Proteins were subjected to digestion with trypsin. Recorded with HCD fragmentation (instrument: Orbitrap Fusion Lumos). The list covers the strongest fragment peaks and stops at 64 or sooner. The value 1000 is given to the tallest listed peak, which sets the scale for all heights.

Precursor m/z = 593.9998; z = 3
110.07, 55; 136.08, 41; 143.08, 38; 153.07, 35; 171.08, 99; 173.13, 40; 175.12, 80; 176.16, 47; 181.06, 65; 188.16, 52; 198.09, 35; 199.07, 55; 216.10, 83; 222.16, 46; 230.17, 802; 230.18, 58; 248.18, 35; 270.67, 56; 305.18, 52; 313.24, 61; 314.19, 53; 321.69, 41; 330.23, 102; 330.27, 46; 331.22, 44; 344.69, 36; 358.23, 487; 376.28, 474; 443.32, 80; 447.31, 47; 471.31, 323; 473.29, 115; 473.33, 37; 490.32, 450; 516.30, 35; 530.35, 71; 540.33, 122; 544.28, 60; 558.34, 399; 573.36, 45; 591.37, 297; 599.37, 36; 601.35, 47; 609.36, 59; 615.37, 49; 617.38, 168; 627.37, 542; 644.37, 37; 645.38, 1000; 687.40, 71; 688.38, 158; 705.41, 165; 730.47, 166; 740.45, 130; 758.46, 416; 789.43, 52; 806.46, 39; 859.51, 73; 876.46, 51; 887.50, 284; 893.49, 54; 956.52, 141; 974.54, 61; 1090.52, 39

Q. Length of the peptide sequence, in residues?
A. A total of 12 residues.

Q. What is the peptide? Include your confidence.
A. [TMT6plex]-QISSLESTNTNK[TMT6plex] - 0.99

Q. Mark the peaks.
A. y1 (376.28), y2 (490.32), y3 (591.37), y4 (705.41), y5 (806.46), y6 (893.49), b1 (358.23), b2 (471.31), b3 (558.34), b4 (645.38), b5 (758.46), b6 (887.50), b7 (974.54), y2-NH3 (473.29), y3-H2O (573.36), y4-H2O (687.40), y4-NH3 (688.38), y4-NH3++ (344.69), y5-NH3 (789.43), y6-NH3 (876.46), b3-H2O (540.33), b4-H2O (627.37), b5-H2O (740.45), b7-H2O (956.52), a1 (330.23), a2 (443.32), a3 (530.35), a4 (617.38), a5 (730.47), a6 (859.51), int(TN-H2O) (198.09), int(TN) (216.10), intact tag (230.17)

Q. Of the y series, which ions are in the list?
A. y1, y2, y3, y4, y5 and y6.

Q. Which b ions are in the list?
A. b1, b2, b3, b4, b5, b6 and b7.